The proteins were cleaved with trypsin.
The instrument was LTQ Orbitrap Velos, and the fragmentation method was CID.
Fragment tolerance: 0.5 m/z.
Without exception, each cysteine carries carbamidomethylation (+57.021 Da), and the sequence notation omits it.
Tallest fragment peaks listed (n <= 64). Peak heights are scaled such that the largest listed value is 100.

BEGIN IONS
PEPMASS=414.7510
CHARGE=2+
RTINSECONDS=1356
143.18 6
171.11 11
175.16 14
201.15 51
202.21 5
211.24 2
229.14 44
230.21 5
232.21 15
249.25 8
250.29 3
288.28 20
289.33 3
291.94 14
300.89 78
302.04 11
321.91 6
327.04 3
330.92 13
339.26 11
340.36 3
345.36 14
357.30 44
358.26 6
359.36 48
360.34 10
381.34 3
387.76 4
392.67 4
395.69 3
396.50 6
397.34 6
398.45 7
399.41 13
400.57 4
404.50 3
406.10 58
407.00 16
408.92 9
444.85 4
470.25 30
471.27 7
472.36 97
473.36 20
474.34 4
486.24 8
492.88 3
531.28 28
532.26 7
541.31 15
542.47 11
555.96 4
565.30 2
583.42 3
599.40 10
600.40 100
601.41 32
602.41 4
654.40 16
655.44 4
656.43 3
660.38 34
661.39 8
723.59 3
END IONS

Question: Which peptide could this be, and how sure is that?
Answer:
1. DIQLALR (prob. 0.95)

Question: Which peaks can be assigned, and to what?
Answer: {"y1": 175.16, "a2": 201.15, "b2": 229.14, "y2": 288.28, "y5++": 300.89, "b3-H2O": 339.26, "b3 or y6++": 357.30, "y3": 359.36, "y3 isotope": 360.34, "parent-H2O++": 406.10, "b4": 470.25, "b4 isotope": 471.27, "y4": 472.36, "y4 isotope": 473.36, "b5": 541.31, "y5-NH3": 583.42, "y5": 600.40, "y5 isotope": 601.41, "b6": 654.40, "b6 isotope": 655.44}

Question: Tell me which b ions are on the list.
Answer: b2, b4, b5 and b6.